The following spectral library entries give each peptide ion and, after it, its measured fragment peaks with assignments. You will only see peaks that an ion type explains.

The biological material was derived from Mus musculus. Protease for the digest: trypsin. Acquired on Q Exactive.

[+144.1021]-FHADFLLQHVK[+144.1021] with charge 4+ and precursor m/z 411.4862
101.0710	64 (Q immonium)
110.0710	558 (H immonium)
120.0810	339 (F immonium)
145.1080	110 (cleaved tag)
209.1400	77 (int HV-CO)
215.1220	172 (b_2^2)
233.1650	83 (int FL-CO)
235.1080	142 (int DF-CO)
237.1350	42 (int HV)
250.6400	40 (b_3^2)
261.1600	47 (int FL)
263.1030	103 (int DF)
264.1740	139 (y_3^2)
291.2150	999 (y_1)
292.1780	78 (b_1)
308.1540	382 (b_4^2)
319.6890	75 (y_4-NH3^2)
324.1300	37 (int HAD)
376.1870	42 (int DFL)
379.2090	38 (int LQH)
381.6880	115 (b_5^2)
390.2830	553 (y_2)
401.2430	45 (a_2)
429.2370	186 (b_2)
500.2740	46 (b_3)
527.3430	188 (y_3)
615.3010	351 (b_4)
638.3750	113 (y_4-NH3)
734.3760	63 (a_5)
762.3700	207 (b_5)
768.4860	37 (y_5)
875.4540	64 (b_6)
Assignment confidence: 0.99

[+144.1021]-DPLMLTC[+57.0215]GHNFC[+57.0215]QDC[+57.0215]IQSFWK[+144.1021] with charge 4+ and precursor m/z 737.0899
101.0710	99 (Q immonium)
104.0530	76 (M immonium)
110.0710	224 (H immonium)
120.0810	575 (F immonium)
133.0430	191 (C(cam) immonium)
145.1090	261 (cleaved tag)
159.0920	258 (W immonium)
260.1360	397 (b_1)
291.2150	999 (y_1)
460.2670	79 (y_2-NH3)
470.2730	371 (b_3)
477.2940	696 (y_2)
585.2810	79 (b_9^2)
601.3140	332 (b_4)
624.3640	250 (y_3)
642.3040	245 (b_10^2)
711.3950	431 (y_4)
714.4000	178 (b_5)
715.8370	166 (b_11^2)
795.8550	99 (b_12^2)
822.4290	175 (y_5-NH3)
839.4530	153 (y_5)
917.3980	142 (b_14^2)
Assignment confidence: 0.99

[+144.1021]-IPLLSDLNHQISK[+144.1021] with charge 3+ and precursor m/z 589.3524
110.0710	767 (H immonium)
145.1080	999 (cleaved tag)
183.1490	765 (int PL-CO)
201.1230	98 (int LS)
211.1440	731 (int PL)
230.1980	279 (a_1)
258.1930	421 (b_1)
266.1240	100 (int HQ)
291.2140	678 (y_1)
316.1490	104 (int LSD)
324.2270	199 (int PLL)
378.2470	951 (y_2)
378.7270	200 (y_5^2)
468.3300	208 (b_3)
483.7790	91 (y_7-NH3^2)
491.3310	831 (y_3)
492.2920	142 (y_7^2)
526.2870	336 (int PLLSD)
581.4140	108 (b_4)
584.8080	102 (y_9-NH3^2)
593.3200	146 (y_9^2)
601.3810	134 (y_4-H2O)
602.3630	429 (y_4-NH3)
619.3900	541 (y_4)
641.3500	164 (y_10-NH3^2)
649.8630	279 (y_10^2)
706.4040	164 (y_11^2)
746.4190	143 (y_12-NH3^2)
754.9320	403 (y_12^2)
756.4480	384 (y_5)
783.4730	266 (b_6)
870.4920	207 (y_6)
983.5790	127 (y_7)
1010.6050	114 (b_8)
1168.6130	91 (y_9-NH3)
1185.6340	291 (y_9)
1298.7220	121 (y_10)
Assignment confidence: 0.99